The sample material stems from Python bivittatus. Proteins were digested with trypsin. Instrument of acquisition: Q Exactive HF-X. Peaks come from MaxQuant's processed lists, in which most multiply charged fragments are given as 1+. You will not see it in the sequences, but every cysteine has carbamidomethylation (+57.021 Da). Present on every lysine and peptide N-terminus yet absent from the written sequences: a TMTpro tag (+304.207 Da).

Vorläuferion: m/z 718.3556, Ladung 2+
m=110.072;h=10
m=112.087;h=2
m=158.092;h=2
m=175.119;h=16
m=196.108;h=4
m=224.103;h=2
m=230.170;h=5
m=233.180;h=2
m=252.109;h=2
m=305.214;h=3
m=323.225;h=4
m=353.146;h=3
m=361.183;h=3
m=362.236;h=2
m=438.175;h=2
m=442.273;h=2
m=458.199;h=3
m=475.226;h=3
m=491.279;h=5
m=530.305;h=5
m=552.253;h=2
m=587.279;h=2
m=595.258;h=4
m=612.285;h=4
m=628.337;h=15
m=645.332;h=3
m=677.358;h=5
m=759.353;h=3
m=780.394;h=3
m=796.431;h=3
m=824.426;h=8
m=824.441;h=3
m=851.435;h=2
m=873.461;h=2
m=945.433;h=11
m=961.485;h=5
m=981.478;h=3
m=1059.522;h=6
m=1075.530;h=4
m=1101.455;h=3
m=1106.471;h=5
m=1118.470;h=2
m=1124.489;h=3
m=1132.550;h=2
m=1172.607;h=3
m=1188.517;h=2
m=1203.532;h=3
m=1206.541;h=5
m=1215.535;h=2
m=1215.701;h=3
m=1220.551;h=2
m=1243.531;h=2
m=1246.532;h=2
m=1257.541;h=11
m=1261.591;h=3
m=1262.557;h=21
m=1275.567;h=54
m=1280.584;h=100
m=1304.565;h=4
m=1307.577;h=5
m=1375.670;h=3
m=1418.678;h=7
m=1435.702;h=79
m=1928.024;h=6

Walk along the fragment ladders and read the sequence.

At charge 2+, a precursor m/z of 718.3556 gives a neutral mass of 1434.697 Da.

y ions, from the C-terminus, starting at water plus a proton (19.018):
y1 175.119: +156.101 = R
y(n) 361.183: +186.064 = a gap that could be W, or A + D, or E + G
y(n) 475.226: +114.043 = N
y(n) 612.285: +137.059 = H
y(n) 759.353: +147.068 = F
y(n) 945.433: +186.080 = W
Intact peptide (MH+) less the final y ion: 490.27 = a gap that could be W, or A + D, or E + G, after taking off the terminal +304.21

Take a proton (1.007) as the start and read the b series from the N-terminus:
b1 362.236: +361.229 = G with the terminal +304.21
b2 491.279: +129.043 = E
b3 677.358: +186.079 = W
b4 824.426: +147.068 = F
b5 961.485: +137.059 = H
b6 1075.530: +114.045 = N
b7 1132.550: +57.020 = G
b8 1261.591: +129.041 = E
MH+ minus water minus the last b ion: 156.10 = R

Sequence matched: GEWFHNGER (theoretical mass 1434.697 Da).

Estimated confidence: firm
Peak identities: imm. H = 110.072; imm. R-NH3 = 112.087; y1-NH3 = 158.092; y1 = 175.119; whole tag = 305.214; y3 = 361.183; b1 = 362.236; y4-NH3 = 458.199; y4 = 475.226; b2 = 491.279; y5-NH3 = 595.258; y5 = 612.285; b3 = 677.358; y6 = 759.353; a4 = 796.431; b4 = 824.426; y7 = 945.433; b5 = 961.485; b6 = 1075.530; b7 = 1132.550; b8 = 1261.591; parent = 1435.702